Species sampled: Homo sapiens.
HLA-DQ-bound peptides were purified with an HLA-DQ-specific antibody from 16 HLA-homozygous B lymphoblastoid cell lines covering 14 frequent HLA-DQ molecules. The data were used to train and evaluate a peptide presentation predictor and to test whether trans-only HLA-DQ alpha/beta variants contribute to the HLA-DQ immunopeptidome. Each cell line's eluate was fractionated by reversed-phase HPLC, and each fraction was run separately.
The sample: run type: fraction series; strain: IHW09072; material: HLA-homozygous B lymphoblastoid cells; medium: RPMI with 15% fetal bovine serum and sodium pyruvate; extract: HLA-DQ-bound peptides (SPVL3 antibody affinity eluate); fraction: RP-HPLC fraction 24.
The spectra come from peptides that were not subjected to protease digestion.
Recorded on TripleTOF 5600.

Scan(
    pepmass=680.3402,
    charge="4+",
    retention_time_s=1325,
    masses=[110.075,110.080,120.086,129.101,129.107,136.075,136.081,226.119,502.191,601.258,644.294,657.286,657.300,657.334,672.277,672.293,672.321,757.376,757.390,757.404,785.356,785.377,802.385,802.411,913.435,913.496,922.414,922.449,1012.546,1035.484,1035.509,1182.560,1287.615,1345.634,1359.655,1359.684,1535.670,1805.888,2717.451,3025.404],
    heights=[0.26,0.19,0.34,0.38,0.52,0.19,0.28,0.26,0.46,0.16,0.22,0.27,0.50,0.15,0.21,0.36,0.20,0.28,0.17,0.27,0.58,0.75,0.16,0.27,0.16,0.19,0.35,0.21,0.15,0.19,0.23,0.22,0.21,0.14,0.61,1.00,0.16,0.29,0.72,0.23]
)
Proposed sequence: DRDDVALKNFAKYFLHQSHEER
Chance of being right: 99%
Next best: none
Elemental formula: C120H180N36O37 | Calculated monoisotopic mass: 2717.3310 Da | Bond coverage: 11 of 21 | Source protein: Ferritin heavy chain (FTH1, P02794) | Species: Homo sapiens | Order taken from the database: D1-D4, N9-K12, S18-R22
Ions assigned: 136.075: immonium Y, 502.191: b4, 601.258: b5, 644.294: a6, 657.300: y5, 672.293: b6, 757.390: a7, 785.356: y6, 785.377: b7, 913.496: b8, 922.414: y7, 1035.509: y8, 1182.560: y9, 1345.634: y10, 1359.684: prec++, 1805.888: y14